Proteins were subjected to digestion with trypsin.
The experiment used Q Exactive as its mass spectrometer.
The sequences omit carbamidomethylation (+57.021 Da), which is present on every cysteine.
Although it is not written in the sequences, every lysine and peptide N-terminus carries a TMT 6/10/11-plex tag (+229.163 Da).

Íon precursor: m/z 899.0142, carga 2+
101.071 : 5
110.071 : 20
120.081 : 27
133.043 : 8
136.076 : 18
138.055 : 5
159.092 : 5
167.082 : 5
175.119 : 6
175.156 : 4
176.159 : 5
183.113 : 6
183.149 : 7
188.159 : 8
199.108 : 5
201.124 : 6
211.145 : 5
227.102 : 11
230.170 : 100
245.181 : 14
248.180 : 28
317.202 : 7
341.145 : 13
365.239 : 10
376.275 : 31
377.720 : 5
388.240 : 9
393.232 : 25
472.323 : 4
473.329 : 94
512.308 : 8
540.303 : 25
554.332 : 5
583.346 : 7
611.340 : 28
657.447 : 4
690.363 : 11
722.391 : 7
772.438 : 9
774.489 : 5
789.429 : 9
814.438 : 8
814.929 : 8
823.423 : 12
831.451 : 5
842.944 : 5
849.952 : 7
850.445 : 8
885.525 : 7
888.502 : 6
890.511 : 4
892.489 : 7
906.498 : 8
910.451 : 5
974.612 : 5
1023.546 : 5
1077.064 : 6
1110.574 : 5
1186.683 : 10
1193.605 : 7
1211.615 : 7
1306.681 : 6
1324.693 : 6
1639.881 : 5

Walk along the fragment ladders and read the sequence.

A precursor at m/z 899.0142 with charge 2+ means a neutral mass of 1796.014 Da.

y series, read from the C-terminus, starting from water plus a proton (19.018):
y1 376.275: +357.257 = K(+229.16)
y2 473.329: +97.054 = P
y? 774.489: +301.160 = a gap (residues unknown)
y? 974.612: +200.123 = a gap that fits L/I + S, or T + V (order open)
y? 1186.683: +212.071 = a gap that fits D + P (order open)
Between the last y ion and the whole peptide (MH+): 610.34 = a gap (residues unknown)

b ions: N-terminus first, starting mass one proton (1.007):
b1 393.232: +392.225 = Y with the terminal +229.16
b2 540.303: +147.071 = F
b3 611.340: +71.037 = A
b5 823.423: +212.083 = a gap that fits D + P (order open)
b6 910.451: +87.028 = S
b7 1023.546: +113.095 = L/I
b8 1110.574: +87.028 = S
b9 1211.615: +101.041 = T
b10 1324.693: +113.078 = L/I
Final b -> MH+ less water: 454.32 = a gap that fits K(+229.16) + P (order open)

Partial sequence: YFA<gap 212.083>SLSTLPK. L is written for L/I.

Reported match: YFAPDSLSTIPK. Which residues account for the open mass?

The gap of 212.083 is PD, calculated 212.080.
Calculated mass 1796.013 Da; observed 1796.014 Da.

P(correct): 0.99
Peak annotations: 120.081: imm. F | 136.076: imm. Y | 183.113: internal SL-H2O | 183.149: internal IP-CO | 201.124: internal SL | 211.145: internal IP | 230.170: whole tag | 365.239: a1 | 376.275: y1 | 393.232: b1 | 473.329: y2 | 512.308: a2 | 540.303: b2 | 583.346: a3 | 611.340: b3 | 774.489: y5 | 823.423: b5 | 890.511: precursor-NH3++ | 910.451: b6 | 974.612: y7 | 1023.546: b7 | 1110.574: b8 | 1186.683: y9 | 1193.605: b9-H2O | 1211.615: b9 | 1306.681: b10-H2O | 1324.693: b10